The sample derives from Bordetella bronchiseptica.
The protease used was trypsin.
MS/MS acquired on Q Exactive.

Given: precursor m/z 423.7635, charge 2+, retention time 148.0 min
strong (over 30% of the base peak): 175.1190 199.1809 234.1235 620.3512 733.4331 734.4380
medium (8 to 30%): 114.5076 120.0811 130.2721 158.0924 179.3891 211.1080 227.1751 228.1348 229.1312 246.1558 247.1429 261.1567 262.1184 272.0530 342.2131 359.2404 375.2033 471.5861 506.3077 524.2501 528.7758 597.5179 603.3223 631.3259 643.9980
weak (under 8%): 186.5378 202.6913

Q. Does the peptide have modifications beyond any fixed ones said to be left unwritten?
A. None to report.

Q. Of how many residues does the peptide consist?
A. It has 7 residues.

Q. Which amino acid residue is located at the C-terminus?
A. It is arginine (R).

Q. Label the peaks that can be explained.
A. 175.1190 is y1, 246.1558 is y2, 359.2404 is y3, 506.3077 is y4, 620.3512 is y5, 733.4331 is y6, 227.1751 is b2, 158.0924 is y1-NH3, 229.1312 is y2-NH3, 342.2131 is y3-NH3, 603.3223 is y5-NH3, 199.1809 is a2, 228.1348 is internal LN, 234.1235 is internal NF-CO, 262.1184 is internal NF, 375.2033 is internal LNF, 120.0811 is imm. F

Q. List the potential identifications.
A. ILNFLAR
Conf.: 0.99

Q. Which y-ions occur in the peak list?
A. y1, y2, y3, y4, y5 and y6.

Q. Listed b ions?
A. b2.

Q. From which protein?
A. Beta-ketoacyl-[acyl-carrier-protein] synthase III (fabH, Q7WD20), residues 262 to 268.

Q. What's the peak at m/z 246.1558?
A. The signal at m/z 246.1558 is annotated y2: the last 2 residues (AR), charge 1+.